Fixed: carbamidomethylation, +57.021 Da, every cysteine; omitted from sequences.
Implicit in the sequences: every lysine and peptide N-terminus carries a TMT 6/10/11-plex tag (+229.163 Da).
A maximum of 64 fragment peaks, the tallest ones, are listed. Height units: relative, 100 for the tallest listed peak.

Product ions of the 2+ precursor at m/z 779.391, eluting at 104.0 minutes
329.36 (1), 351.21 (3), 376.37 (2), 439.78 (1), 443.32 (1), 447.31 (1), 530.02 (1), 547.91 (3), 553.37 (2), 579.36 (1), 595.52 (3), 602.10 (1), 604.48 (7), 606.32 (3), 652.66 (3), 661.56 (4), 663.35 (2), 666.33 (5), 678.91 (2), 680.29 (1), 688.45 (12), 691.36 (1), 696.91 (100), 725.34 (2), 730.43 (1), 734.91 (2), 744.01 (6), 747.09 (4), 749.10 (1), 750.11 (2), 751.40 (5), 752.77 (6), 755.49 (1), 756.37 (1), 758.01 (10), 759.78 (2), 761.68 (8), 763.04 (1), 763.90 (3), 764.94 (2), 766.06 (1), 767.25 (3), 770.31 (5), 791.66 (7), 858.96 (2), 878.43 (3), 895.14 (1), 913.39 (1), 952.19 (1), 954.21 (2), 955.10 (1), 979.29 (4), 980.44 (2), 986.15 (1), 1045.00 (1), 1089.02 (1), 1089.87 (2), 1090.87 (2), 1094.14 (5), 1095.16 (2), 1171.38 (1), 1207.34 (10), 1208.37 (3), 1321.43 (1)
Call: VNYGQSTDINAF, 99%
Theoretical neutral mass: 1556.7674 Da
Explained intensity: 11%
Bond coverage: 4 of 11
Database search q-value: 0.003
Observed mass: 1556.767 Da
Peptide ends: one end was not made by the enzyme
Order taken from the database: V1-Y3, G4-Q5, S6-T7, D8-I9, N10-F12
Peak identities:
329.36 1 unknown
351.21 3 y3
376.37 2 unknown
439.78 1 unknown
443.32 1 unknown
447.31 1 unknown
530.02 1 unknown
547.91 3 unknown
553.37 2 unknown
579.36 1 unknown
595.52 3 unknown
602.10 1 unknown
604.48 7 unknown
606.32 3 b3
652.66 3 unknown
661.56 4 unknown
663.35 2 unknown
666.33 5 unknown
678.91 2 unknown
680.29 1 unknown
688.45 12 unknown
691.36 1 unknown
696.91 100 unknown
725.34 2 unknown
730.43 1 unknown
734.91 2 unknown
744.01 6 unknown
747.09 4 unknown
749.10 1 unknown
750.11 2 unknown
751.40 5 unknown
752.77 6 unknown
755.49 1 unknown
756.37 1 unknown
758.01 10 unknown
759.78 2 unknown
761.68 8 unknown
763.04 1 unknown
763.90 3 unknown
764.94 2 unknown
766.06 1 unknown
767.25 3 y7
770.31 5 prec-H2O++
791.66 7 unknown
858.96 2 unknown
878.43 3 unknown
895.14 1 unknown
913.39 1 unknown
952.19 1 unknown
954.21 2 unknown
955.10 1 unknown
979.29 4 b7
980.44 2 b7 isotope
986.15 1 unknown
1045.00 1 unknown
1089.02 1 unknown
1089.87 2 unknown
1090.87 2 unknown
1094.14 5 unknown
1095.16 2 unknown
1171.38 1 unknown
1207.34 10 b9
1208.37 3 b9 isotope
1321.43 1 unknown

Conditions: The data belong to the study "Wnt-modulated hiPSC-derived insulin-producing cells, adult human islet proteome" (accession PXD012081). The sample was obtained from Homo sapiens. Sample details: run type: fraction series; material: hiPSC-derived pancreatic endocrine cells and adult pancreatic islets (mixed in TMT pool); extract: basic pH reversed-phase peptide fraction. The digesting enzyme was trypsin. Acquisition: CID on Orbitrap Fusion. MS2 resolution: low (0.5 m/z tolerance).